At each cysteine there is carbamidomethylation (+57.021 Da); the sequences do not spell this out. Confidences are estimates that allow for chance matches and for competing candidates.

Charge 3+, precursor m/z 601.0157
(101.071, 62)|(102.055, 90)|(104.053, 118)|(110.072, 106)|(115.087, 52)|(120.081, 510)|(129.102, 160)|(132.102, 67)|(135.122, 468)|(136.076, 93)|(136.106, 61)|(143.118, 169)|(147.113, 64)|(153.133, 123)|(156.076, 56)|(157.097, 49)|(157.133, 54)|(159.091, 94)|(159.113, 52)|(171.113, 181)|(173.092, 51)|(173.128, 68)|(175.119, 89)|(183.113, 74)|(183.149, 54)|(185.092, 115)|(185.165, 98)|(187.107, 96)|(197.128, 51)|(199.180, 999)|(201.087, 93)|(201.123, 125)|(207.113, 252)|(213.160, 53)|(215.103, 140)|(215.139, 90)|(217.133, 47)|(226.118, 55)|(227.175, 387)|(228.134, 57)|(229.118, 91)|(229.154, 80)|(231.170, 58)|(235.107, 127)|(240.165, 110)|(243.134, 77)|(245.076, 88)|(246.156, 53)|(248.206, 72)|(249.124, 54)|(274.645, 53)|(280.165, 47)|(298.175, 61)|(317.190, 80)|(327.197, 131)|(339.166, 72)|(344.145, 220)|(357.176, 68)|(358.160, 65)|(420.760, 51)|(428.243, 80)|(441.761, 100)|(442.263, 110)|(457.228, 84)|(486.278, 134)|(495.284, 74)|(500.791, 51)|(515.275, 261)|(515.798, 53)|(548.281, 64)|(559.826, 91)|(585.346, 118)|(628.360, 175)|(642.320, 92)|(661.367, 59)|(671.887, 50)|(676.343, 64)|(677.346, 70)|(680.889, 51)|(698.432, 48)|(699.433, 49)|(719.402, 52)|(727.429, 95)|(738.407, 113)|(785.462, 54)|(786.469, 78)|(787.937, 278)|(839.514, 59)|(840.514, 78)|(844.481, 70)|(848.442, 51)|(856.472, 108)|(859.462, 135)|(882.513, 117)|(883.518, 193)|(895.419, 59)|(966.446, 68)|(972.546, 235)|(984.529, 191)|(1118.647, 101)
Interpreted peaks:
mz,ion
153.13,y1
240.17,y2
327.20,y3
428.24,y4
515.28,y5
628.36,y6
727.43,y7
856.47,y8
984.53,y9
1118.65,y10
559.83,y10²⁺
680.89,y12²⁺
738.41,y13²⁺
787.94,y14²⁺
844.48,y15²⁺
227.18,b2
135.12,y1-H2O
136.11,y1-NH3
671.89,y12-H2O²⁺
199.18,a2
339.17,int. QEV-H2O
344.15,int. VDE
357.18,int. QEV
358.16,int. DEL
457.23,int. IVDE
101.07,immonium Q
102.06,immonium E
Leading candidate: IIVDELK(+6)QEVISTSSK(+6)
Certainty: high
Formula: C66[13C]12H137N19O28
Precursor mass error: -1.7 ppm
Share of listed intensity explained: 41%
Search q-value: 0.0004
Protein: Small ribosomal subunit protein RACK1 (Rack1, P68040)
Residues: 265-280
Organism: Mus musculus
Residues the ladder does not order: E5-L6

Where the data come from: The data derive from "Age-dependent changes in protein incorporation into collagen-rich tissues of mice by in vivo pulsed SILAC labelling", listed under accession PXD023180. Sample from Mus musculus. The digesting enzyme was trypsin. The experiment used HCD for fragmentation.